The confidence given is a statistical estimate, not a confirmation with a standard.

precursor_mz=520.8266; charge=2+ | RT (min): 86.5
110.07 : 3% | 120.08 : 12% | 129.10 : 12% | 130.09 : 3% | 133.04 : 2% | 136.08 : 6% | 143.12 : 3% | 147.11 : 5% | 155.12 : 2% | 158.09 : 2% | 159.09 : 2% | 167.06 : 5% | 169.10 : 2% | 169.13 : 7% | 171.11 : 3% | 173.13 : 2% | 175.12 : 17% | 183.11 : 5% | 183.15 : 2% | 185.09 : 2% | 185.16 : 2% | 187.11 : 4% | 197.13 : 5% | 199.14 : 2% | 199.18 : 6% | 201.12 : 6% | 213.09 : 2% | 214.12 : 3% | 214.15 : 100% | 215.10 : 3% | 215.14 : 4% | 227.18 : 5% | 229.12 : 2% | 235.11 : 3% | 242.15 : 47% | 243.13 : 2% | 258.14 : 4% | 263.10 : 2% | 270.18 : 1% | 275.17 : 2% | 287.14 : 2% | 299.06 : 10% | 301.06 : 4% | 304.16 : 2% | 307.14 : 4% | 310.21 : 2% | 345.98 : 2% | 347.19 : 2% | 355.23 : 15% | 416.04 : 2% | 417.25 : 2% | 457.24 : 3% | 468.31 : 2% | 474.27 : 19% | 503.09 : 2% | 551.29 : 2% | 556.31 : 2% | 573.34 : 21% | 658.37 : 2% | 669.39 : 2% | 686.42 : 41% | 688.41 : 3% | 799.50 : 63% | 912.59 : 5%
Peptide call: [+57.0215]-ALILVGLER, 90%
Precursor mass error: -0.3 ppm
Bond coverage: 8 of 8
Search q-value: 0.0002
Neutral mass: 1039.639 Da
Fragment matches:
mz,ion
175.12,y1 +R
304.16,y2 +E
417.25,y3 +L
474.27,y4 +G
573.34,y5 +V
686.42,y6 +L
799.50,y7 +I
912.59,y8 +L
242.15,b2 +[+57.0215]-AL
355.23,b3 +I
468.31,b4 +L
158.09,y1-17
287.14,y2-17
457.24,y4-17
556.31,y5-17
669.39,y6-17
214.15,a2
143.12,GL-28 internal
171.11,GL internal
199.18,LI-28 internal
227.18,LI internal
270.18,LVG internal

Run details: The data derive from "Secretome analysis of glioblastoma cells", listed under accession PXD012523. Sample: Homo sapiens. Recorded for this sample: strain: LN308 glioblastoma cell line; material: conditioned medium (secretome); medium: serum-free DMEM; extract: ethanol-precipitated proteins, tryptic digest. Digestion was done with trypsin. The instrument in this experiment was Q Exactive; ions were fragmented by HCD.